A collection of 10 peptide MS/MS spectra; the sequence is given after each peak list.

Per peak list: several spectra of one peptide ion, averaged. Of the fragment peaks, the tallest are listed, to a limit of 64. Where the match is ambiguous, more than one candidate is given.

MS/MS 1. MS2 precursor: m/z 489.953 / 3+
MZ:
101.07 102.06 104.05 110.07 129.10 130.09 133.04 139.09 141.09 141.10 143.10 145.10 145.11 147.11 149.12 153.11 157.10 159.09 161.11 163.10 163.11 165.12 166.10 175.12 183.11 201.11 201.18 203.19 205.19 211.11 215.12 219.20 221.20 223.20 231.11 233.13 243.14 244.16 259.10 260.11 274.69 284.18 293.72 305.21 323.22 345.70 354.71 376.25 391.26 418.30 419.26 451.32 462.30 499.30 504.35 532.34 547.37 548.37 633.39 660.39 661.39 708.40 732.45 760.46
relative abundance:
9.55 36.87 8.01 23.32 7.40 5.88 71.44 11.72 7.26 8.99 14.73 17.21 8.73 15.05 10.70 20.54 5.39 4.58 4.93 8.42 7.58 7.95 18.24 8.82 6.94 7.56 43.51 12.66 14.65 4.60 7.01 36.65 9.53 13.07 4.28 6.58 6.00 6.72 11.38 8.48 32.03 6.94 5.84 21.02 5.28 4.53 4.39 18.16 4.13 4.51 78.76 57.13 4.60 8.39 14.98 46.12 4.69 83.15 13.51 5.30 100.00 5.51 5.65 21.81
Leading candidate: [iTRAQ8plex]-NLEVC[Carbamidomethyl]PK[iTRAQ8plex]
Assignment confidence: near certain
Ion assignments: immonium E (102.06), immonium C(cam) (133.04), internal-LE (243.14), internal-VC[Carbamidomethyl] (260.11), y2++ (274.69), intact tag (305.21), y3++ (354.71), a1 (391.26), b1 (419.26), y1 (451.32), a2 (504.35), b2 (532.34), y2 (548.37), a3 (633.39), b3 (661.39), y3 (708.40), a4 (732.45), b4 (760.46)

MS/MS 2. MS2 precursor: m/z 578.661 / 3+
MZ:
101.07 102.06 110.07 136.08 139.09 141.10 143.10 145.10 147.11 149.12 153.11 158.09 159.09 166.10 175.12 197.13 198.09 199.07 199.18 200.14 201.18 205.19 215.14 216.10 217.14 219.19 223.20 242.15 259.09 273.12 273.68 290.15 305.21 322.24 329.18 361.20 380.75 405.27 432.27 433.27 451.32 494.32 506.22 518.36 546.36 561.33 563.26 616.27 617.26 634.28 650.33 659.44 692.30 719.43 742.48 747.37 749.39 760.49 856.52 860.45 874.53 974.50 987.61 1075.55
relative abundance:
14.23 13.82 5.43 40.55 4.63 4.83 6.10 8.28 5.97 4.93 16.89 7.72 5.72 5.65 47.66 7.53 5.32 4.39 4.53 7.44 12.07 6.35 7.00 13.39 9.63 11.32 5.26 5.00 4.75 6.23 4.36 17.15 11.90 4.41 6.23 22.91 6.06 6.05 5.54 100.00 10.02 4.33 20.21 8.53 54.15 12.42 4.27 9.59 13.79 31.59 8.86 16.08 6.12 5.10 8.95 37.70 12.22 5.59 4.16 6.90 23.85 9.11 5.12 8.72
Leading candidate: [iTRAQ8plex]-QILTNIIQSEDR
Assignment confidence: near certain
Ion assignments: immonium Q (101.07), immonium E (102.06), y1-NH3 (158.09), y1 (175.12), internal-LT-H2O (197.13), internal-TN-H2O (198.09), internal-LT (215.14), internal-TN (216.10), internal-IQ (242.15), y2-NH3 (273.12), y2 (290.15), intact tag (305.21), internal-LTN (329.18), a1 (405.27), b1 (433.27), y4 (506.22), a2 (518.36), b2 (546.36), y5-H2O (616.27), y5-NH3 (617.26), y5 (634.28), b3 (659.44), b4-H2O (742.48), y6 (747.37), b4 (760.49), b5-H2O (856.52), y7 (860.45), b5 (874.53), y8 (974.50), b6 (987.61), y9 (1075.55)

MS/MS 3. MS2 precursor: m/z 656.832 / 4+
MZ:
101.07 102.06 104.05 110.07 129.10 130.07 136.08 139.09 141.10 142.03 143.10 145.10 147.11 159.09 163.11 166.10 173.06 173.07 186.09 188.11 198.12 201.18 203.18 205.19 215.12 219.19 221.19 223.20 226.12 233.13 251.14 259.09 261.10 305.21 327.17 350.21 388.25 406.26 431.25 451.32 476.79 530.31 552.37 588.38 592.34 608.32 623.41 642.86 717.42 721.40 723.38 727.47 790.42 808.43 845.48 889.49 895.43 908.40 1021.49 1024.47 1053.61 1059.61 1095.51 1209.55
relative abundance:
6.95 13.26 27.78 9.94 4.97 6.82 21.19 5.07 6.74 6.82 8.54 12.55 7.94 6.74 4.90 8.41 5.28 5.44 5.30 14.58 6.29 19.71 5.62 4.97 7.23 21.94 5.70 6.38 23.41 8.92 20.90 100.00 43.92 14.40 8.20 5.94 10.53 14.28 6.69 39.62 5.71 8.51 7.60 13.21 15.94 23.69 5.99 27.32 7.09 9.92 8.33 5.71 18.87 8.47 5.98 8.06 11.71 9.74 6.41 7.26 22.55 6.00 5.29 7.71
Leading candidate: [iTRAQ8plex]-TWMGDEANMPQTLQEHK[iTRAQ8plex]
Assignment confidence: near certain
Ion assignments: immonium Q (101.07), immonium E (102.06), immonium M (104.05), immonium H (110.07), immonium W (159.09), intact tag (305.21), internal-PQT (327.17), y3-H2O++ (350.21), b1 (406.26), y1 (451.32), y6++ (530.31), y2 (588.38), b2 (592.34), y8++ (642.86), y3 (717.42), b3 (723.38), y4 (845.48), b5 (895.43), b6 (1024.47), y6 (1059.61), b7 (1095.51), b8 (1209.55)

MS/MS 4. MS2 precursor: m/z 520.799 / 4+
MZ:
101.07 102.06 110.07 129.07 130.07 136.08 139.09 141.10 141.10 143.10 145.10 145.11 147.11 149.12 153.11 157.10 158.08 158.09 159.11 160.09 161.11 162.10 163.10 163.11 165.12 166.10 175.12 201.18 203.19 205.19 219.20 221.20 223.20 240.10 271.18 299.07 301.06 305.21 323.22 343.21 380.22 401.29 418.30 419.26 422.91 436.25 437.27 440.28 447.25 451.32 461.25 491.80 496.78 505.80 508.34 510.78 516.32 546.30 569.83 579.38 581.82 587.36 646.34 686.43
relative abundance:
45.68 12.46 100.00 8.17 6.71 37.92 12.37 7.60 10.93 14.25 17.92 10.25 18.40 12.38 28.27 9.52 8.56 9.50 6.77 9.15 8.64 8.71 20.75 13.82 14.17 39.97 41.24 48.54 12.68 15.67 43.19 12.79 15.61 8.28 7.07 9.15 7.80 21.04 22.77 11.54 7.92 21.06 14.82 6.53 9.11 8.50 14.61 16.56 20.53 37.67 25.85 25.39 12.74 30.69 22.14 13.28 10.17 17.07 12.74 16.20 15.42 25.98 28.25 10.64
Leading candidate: [iTRAQ8plex]-MLRPAHQQQVADILR
Assignment confidence: near certain
Ion assignments: immonium Q (101.07), immonium H (110.07), y1-NH3 (158.09), y1 (175.12), y2-NH3 (271.18), intact tag (305.21), b7+++ (380.22), y3 (401.29), b8+++ (422.91), b1 (436.25), b5++ (437.27), b6++ (505.80), y4 (516.32), b7++ (569.83), y5 (587.36), y6 (686.43)

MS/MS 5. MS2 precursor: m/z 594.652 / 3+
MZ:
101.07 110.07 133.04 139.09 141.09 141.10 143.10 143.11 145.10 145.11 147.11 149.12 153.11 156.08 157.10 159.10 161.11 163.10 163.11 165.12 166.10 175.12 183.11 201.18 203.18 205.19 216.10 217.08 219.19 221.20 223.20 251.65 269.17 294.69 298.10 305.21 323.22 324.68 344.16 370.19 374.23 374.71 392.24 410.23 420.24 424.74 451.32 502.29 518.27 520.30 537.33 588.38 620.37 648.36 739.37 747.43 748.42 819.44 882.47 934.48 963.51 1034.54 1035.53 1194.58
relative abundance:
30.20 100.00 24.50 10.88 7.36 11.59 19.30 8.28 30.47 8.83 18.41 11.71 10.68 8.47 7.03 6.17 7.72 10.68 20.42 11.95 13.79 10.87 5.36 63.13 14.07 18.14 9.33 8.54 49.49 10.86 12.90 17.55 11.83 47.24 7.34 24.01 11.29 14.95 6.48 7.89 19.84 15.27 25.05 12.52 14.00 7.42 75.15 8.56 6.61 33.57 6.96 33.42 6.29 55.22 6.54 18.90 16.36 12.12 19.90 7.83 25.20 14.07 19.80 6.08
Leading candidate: [iTRAQ8plex]-SQQVTDAC[Carbamidomethyl]HK[iTRAQ8plex]
Assignment confidence: near certain
Ion assignments: immonium Q (101.07), immonium H (110.07), immonium C(cam) (133.04), internal-TD (217.08), y2++ (294.69), internal-C[Carbamidomethyl]H (298.10), intact tag (305.21), y3++ (374.71), b1 (392.24), y4++ (410.23), y1 (451.32), b2-H2O (502.29), y6++ (518.27), b2 (520.30), y2 (588.38), a3 (620.37), b3 (648.36), b4 (747.43), y3 (748.42), y4 (819.44), y5 (934.48), b6 (963.51), b7 (1034.54), y6 (1035.53), b8 (1194.58)

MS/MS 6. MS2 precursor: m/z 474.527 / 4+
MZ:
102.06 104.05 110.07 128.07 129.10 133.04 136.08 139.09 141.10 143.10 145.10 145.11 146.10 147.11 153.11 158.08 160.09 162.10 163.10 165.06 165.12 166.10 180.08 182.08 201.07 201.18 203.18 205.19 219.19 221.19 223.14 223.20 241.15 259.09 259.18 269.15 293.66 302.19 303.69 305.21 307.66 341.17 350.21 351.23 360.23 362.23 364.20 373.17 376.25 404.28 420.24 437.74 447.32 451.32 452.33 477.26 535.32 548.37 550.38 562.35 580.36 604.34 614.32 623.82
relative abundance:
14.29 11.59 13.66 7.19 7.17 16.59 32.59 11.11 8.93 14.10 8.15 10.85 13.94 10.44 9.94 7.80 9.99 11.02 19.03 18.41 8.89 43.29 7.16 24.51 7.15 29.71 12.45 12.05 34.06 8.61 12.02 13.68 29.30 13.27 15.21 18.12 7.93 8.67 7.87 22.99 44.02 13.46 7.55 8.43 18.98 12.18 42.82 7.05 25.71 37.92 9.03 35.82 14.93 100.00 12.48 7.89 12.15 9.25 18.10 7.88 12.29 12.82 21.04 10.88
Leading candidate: [iTRAQ8plex]-N[Deamidated]GHLFVTDGVVK[iTRAQ8plex]
Assignment confidence: near certain
Ion assignments: immonium H (110.07), intact tag (305.21), b3++ (307.66), b4++ (364.20), internal-VTDG (373.17), b1 (420.24), b5++ (437.74), y1 (451.32), y1 isotope (452.33), b2 (477.26), y2 (550.38), b3 (614.32), b9++ (623.82)

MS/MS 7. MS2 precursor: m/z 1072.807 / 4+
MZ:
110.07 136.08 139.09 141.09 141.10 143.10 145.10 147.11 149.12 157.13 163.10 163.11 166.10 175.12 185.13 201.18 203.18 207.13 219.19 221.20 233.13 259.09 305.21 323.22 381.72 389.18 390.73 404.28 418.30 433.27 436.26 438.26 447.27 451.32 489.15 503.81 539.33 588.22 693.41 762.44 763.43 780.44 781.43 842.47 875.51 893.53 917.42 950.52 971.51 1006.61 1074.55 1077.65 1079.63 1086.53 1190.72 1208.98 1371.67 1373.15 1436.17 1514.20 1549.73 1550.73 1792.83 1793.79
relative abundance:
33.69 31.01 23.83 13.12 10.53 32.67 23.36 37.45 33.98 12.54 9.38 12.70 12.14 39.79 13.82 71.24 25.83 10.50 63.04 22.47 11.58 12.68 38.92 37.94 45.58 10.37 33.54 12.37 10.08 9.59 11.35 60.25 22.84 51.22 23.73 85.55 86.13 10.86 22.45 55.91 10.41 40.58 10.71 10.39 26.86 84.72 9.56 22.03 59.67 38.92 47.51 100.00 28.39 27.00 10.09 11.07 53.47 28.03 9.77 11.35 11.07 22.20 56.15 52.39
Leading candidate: [iTRAQ8plex]-TSSLSILAIAGVEPYQEK[iTRAQ8plex]PGEEYMN[Deamidated]EAQLAHFR
Assignment confidence: very likely
Ion assignments: immonium H (110.07), immonium Y (136.08), y1 (175.12), intact tag (305.21), internal-PYQ (389.18), b4 (693.41), b5-H2O (762.44), b5-H2O isotope (763.43), b5 (780.44), y7 (842.47), b6-H2O (875.51), b6 (893.53), internal-PYQEK[iTRAQ8plex] (950.52), y8 (971.51), b7 (1006.61), b8 (1077.65), y9 (1086.53), b9 (1190.72), y20++ (1371.67), y21++ (1436.17), y23++ (1514.20), y24++ (1549.73), y15 (1792.83)

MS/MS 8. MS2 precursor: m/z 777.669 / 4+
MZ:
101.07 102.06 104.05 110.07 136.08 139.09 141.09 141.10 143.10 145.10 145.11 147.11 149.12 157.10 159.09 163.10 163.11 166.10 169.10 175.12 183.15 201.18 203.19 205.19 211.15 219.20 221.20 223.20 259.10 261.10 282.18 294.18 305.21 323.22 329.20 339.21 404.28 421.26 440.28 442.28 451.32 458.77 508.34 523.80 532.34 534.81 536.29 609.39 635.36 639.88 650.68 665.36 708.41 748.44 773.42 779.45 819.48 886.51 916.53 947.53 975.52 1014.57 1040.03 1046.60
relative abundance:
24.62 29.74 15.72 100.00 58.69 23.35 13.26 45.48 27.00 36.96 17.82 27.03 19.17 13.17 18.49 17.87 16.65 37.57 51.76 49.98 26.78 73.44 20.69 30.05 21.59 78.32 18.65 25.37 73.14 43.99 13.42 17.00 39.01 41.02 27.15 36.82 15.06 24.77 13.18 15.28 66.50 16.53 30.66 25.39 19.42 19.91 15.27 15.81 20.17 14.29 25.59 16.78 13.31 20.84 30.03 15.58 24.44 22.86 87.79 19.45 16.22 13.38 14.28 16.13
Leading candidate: [iTRAQ8plex]-NC[Carbamidomethyl]GK[iTRAQ8plex]PLHSAFNDEIPAIVDVFR
Assignment confidence: near certain
Ion assignments: immonium E (102.06), immonium H (110.07), y1 (175.12), internal-IPA (282.18), intact tag (305.21), y3 (421.26), y8++ (458.77), b4++ (534.81), y4 (536.29), y5 (635.36), b6++ (639.88), b12+++ (650.68), b7++ (708.41), y6 (748.44), precursor-NH3++++ (773.42), y7 (819.48), y8 (916.53), b12++ (975.52), b13++ (1040.03)

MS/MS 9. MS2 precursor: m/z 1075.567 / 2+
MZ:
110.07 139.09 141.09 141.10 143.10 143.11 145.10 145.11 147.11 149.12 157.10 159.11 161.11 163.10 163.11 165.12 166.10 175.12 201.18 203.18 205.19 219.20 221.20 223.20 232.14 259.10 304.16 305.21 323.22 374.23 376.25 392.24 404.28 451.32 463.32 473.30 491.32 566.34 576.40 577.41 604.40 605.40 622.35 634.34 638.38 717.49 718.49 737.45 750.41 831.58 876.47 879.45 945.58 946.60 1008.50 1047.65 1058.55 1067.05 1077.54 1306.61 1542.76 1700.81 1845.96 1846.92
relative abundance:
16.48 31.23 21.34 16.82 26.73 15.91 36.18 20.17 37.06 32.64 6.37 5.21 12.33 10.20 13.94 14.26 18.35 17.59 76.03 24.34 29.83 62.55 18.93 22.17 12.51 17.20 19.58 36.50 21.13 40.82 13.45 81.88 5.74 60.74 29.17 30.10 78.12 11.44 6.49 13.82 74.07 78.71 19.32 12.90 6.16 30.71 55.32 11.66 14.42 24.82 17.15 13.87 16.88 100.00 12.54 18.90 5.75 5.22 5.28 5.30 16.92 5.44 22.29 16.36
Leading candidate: [iTRAQ8plex]-SVMQEETQSFLDK[iTRAQ8plex]
Assignment confidence: near certain
Ion assignments: intact tag (305.21), b1 (392.24), y1 (451.32), a2 (463.32), b2-H2O (473.30), b2 (491.32), y2 (566.34), b3 (622.35), b4 (750.41), b5 (879.45), b6 (1008.50), precursor-NH3++ (1067.05)

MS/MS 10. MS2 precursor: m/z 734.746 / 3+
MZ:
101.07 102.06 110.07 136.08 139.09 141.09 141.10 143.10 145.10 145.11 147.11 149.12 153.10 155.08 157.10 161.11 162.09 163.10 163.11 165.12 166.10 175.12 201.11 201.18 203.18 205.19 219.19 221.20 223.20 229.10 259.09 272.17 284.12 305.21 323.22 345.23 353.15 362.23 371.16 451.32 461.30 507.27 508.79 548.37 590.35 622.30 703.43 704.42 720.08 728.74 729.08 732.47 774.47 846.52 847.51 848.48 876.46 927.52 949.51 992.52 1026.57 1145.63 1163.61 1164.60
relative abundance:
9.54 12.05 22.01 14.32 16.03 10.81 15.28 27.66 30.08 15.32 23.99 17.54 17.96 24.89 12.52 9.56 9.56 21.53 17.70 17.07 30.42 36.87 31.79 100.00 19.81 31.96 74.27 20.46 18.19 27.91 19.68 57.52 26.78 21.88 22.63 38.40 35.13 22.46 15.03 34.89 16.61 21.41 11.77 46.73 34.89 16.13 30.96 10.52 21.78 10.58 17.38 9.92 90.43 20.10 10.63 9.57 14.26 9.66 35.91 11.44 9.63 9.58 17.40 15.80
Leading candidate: [iTRAQ8plex]-SN[Deamidated]DITALRPYLSDK[iTRAQ8plex]
Assignment confidence: very likely
Ion assignments: immonium Y (136.08), intact tag (305.21), y1 (451.32), b2 (507.27), b3 (622.30), precursor-H2O+++ (728.74), precursor-NH3+++ (729.08), y12++ (848.48), b13++ (876.46), y6 (1026.57)

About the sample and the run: Species of origin: Escherichia coli. Peptide fragmentation: HCD.